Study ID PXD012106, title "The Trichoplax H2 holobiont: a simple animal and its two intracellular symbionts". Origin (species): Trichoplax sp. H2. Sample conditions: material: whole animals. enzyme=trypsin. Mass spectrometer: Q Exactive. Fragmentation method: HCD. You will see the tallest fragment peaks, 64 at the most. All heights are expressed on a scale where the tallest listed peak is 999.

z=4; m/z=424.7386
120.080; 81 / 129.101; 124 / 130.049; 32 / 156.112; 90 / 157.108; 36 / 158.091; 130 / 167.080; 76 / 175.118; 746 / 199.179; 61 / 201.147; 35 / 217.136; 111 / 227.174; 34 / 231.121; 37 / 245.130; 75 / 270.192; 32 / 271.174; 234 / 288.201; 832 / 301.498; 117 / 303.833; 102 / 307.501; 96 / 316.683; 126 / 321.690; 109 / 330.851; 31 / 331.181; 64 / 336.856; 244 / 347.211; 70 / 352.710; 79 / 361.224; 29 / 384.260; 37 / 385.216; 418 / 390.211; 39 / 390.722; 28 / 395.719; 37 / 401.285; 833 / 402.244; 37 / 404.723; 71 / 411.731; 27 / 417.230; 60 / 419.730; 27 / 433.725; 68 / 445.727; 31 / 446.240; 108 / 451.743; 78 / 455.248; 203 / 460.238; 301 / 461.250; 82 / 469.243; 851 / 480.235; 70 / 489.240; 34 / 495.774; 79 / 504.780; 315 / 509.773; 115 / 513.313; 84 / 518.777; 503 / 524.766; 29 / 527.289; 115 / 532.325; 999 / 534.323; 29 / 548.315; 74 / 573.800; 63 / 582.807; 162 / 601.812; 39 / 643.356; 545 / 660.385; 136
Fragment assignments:
ion	m/z
y_1 +R	175.118
y_2 +L	288.201
y_3 +L	401.285
y_3++	201.147
y_4 +M	532.325
y_5 +Q	660.385
b_2 +RL	270.192
b_3 +D	385.216
b_4 +K	513.313
b_6++ +HE	390.211
b_7++ +S	433.725
b_8++ +A	469.243
b_9++ +V	518.777
b_10++ +Q	582.807
y_1-H2O	157.108
y_1-NH3	158.091
y_2-NH3	271.174
y_3-NH3	384.260
y_5-NH3	643.356
b_5-H2O++	316.683
b_8-H2O++	460.238
b_9-H2O++	509.773
b_10-H2O++	573.800
internal LL-CO	199.179
internal ML-CO	217.136
internal LL	227.174
internal ML	245.130
Likeliest peptide: RLDKHESAVQMLLR (prob. 99%)
PTMs: none | Calculated monoisotopic mass: 1694.9250 Da | Precursor error: +0.2 ppm | Share of listed intensity explained: 72% | Bond coverage: 11 of 13 | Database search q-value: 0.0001 | Precursor neutral mass: 1694.925 Da